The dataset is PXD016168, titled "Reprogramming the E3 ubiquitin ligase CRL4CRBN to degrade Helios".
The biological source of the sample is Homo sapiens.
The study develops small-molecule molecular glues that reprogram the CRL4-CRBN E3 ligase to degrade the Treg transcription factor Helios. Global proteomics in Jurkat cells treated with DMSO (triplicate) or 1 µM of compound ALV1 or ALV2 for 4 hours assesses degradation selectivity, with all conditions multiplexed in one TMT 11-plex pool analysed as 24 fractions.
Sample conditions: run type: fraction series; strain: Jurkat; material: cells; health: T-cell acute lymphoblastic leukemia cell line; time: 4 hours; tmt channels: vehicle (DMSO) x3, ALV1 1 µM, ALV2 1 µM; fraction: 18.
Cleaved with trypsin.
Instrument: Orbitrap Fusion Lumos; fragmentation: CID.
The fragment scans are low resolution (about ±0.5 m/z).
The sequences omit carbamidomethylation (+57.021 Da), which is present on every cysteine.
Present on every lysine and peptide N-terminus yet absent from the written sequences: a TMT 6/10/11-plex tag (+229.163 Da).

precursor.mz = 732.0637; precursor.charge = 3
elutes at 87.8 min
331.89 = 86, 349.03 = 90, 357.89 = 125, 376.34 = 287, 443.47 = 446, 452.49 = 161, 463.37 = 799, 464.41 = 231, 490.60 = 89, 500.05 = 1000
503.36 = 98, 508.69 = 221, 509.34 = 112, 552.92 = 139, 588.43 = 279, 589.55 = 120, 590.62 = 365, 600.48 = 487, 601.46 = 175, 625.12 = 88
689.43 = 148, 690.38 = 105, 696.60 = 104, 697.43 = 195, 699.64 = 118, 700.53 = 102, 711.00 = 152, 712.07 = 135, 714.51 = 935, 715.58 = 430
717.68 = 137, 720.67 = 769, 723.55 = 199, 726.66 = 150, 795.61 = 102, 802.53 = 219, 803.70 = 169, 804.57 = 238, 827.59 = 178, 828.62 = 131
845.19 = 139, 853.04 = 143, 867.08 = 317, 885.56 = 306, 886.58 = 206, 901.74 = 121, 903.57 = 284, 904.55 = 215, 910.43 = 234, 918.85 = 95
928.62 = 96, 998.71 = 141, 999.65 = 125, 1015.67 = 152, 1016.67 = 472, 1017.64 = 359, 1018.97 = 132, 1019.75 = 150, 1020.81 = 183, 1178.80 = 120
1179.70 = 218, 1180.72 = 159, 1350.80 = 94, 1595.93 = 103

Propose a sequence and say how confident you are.
ENDTITIYSTINHSK (0.99)

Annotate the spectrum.
376.34 is y1+; 463.37 is y2+; 600.48 is y3+; 714.51 is y4+; 357.89 is y4++; 827.59 is y5+; 928.62 is y6+; 1015.67 is y7+; 1178.80 is y8+; 918.85 is y14++; 588.43 is b3+; 689.43 is b4+; 802.53 is b5+; 903.57 is b6+; 452.49 is b6++; 1016.67 is b7+; 1179.70 is b8+; 590.62 is b8++; 885.56 is b6-H2O+; 500.05 is b7-H2O++; 625.12 is b9-H2O++; 1350.80 is b10-NH3+; 508.69 is y7++ or b7++; 464.41 is y2+ isotope; 589.55 is b3+ isotope; 601.46 is y3+ isotope; 715.58 is y4+ isotope; 886.58 is b6-H2O+ isotope; 1017.64 is b7+ isotope; 1180.72 is b8+ isotope

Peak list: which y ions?
y1, y2, y3, y4, y5, y6, y7, y8 and y14.

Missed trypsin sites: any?
Zero.

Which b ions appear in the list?
b3, b4, b5, b6, b7 and b8.